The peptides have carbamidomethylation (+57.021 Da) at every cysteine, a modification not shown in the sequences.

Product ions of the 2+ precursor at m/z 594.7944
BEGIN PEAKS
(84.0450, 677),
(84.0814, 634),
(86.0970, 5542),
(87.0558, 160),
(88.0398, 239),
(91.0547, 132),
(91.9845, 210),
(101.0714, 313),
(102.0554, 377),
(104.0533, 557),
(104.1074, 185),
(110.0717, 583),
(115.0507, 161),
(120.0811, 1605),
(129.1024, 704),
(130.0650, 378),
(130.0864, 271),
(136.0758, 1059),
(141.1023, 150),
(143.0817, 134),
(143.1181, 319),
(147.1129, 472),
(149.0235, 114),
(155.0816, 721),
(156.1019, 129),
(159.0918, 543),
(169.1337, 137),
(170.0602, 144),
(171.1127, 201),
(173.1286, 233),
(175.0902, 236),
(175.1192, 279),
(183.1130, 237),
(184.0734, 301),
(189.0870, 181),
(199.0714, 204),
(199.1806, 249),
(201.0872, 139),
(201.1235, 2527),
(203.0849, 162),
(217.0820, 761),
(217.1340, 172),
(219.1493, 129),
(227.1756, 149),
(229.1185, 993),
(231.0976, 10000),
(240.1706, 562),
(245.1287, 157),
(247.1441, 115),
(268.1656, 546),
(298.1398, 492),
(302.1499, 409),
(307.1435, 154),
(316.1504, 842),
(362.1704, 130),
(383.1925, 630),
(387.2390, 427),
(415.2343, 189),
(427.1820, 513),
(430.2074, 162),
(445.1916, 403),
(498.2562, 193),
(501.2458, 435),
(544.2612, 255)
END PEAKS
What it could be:
  DISEVFPGIPD [98%]
Molecular formula: C54H81N11O19
Monoisotopic mass: 1187.5710 Da
Precursor error: +2.7 ppm
Explained intensity: 73%
Bond coverage: 6 of 10
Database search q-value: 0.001
Neutral mass: 1187.574 Da
Cleavage: one end was not made by the enzyme
Ion assignments:
imm. E-H2O: 84.0450
imm. L/I: 86.0970
a1: 88.0398
imm. E: 102.0554
imm. F: 120.0811
int(GI-CO): 143.1181
int(PG): 155.0816
int(GI): 171.1127
int(SE-CO): 189.0870
int(SE-H2O): 199.0714
a2: 201.1235
int(SE): 217.0820
int(FP-CO): 217.1340
int(VF-CO): 219.1493
b2: 229.1185
y2: 231.0976
int(FP): 245.1287
int(VF): 247.1441
int(PGI): 268.1656
b3-H2O: 298.1398
int(FPG): 302.1499
b3: 316.1504
y4-H2O: 383.1925
int(FPGI): 415.2343
b4-H2O: 427.1820
b4: 445.1916
y5: 498.2562
b5: 544.2612

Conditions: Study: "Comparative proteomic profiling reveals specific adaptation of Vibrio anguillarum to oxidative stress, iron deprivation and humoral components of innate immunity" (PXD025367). Recorded for this sample: organism: Vibrio anguillarum. Cleaved with trypsin. For these measurements the instrument was Q Exactive and fragmentation was done by HCD.